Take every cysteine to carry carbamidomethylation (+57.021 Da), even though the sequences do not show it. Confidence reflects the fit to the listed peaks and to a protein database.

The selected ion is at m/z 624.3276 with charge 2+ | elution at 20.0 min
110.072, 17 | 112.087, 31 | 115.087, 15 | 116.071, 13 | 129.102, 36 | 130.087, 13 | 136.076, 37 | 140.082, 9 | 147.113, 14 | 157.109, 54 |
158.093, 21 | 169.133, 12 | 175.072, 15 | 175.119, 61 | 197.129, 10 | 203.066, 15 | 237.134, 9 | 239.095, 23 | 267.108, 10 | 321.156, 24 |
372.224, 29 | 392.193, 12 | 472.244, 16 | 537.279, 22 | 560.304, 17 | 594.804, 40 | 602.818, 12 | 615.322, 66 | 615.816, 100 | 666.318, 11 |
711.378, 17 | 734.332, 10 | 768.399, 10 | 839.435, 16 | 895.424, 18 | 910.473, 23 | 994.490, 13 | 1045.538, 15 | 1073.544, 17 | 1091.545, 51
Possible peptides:
- RPVAGTEGAAYR (99%)
Modifications: none | Formula: C53H86N18O17 | Calculated monoisotopic mass: 1246.6418 Da | Precursor mass error: -1.0 ppm | Matched intensity: 68% | Backbone bonds with an ion: 9 of 11 | Protein: Testin (TES, A0A671V1X9) | Location: 211-222 | Precursor neutral mass: 1246.641 Da | Order taken from the database: A4-T6
Fragment ions: y1 (175.119) | y5 (537.279) | y6 (666.318) | y9 (895.424) | y10 (994.490) | y11 (1091.545) | b7 (711.378) | b8 (768.399) | b9 (839.435) | b10 (910.473) | b11 (1073.544) | y1-18 (157.109) | y1-17 (158.093) | y2-17 (321.156) | y3-17 (392.193) | b2-17 (237.134) | a11 (1045.538) | prec-18^2+ (615.322) | prec-17^2+ (615.816) | internal-PV-28 (169.133) | internal-PV (197.129) | imm. R-17 (112.087) | imm. Y (136.076)

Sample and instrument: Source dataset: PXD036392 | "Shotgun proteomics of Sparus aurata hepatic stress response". Organism: Sparus aurata. Proteolytic enzyme: trypsin. Data acquired on Q Exactive.